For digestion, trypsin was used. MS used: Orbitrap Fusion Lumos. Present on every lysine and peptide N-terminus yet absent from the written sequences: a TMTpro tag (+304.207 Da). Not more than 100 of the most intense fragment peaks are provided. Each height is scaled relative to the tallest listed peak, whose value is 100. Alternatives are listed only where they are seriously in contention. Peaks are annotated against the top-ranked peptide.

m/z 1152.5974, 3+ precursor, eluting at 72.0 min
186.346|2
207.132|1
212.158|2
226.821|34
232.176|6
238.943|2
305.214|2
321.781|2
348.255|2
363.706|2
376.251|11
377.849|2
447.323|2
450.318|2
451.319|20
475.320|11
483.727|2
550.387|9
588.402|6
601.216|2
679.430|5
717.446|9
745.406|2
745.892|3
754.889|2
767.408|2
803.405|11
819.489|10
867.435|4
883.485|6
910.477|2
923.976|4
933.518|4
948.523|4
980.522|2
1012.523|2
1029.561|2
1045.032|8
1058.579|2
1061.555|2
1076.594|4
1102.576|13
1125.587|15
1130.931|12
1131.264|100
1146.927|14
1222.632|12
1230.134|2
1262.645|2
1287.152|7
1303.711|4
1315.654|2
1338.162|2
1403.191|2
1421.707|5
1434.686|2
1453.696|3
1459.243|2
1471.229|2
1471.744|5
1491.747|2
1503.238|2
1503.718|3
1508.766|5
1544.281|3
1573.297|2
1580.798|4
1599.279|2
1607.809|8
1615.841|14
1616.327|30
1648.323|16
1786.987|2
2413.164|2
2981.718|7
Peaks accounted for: 451.319 y1 | 550.387 y2 | 679.430 y3 | 883.485 y5 | 1012.523 y6 | 1061.555 y15++ | 1434.686 y22++ | 376.251 b1 | 475.320 b2 | 588.402 b3 | 717.446 b4 | 933.518 b6 | 745.892 b11++ | 803.405 b12++ | 867.435 b13++ | 923.976 b14++ | 980.522 b15++ | 1045.032 b16++ | 1222.632 b19++ | 1287.152 b20++ | 1315.654 b21++ | 1453.696 b23++ | 1503.238 b24++ | 819.489 y5-CH4SO | 1076.594 y7-CH4SO | 1303.711 y9-CH4SO | 1786.987 y13-CH4SO | 1029.561 b7-H2O | 348.255 a1 | 447.323 a2 | 1131.264 prec-CH4SO+++ | 1146.927 prec-NH3+++ | 305.214 whole tag
Rank 1: AVIESENSAERDQLLENLQEGM[+15.9949]EVK, 99%
Chemical formula: C133[13C]14H245N35[15N]4O53S
Monoisotopic mass: 3454.7747 Da
Precursor mass error: -1.2 ppm
Explained intensity: 55%
Bonds covered: 18 of 24
Order not fixed by the main ion series: S5-E6, N7-E10, N17-Q19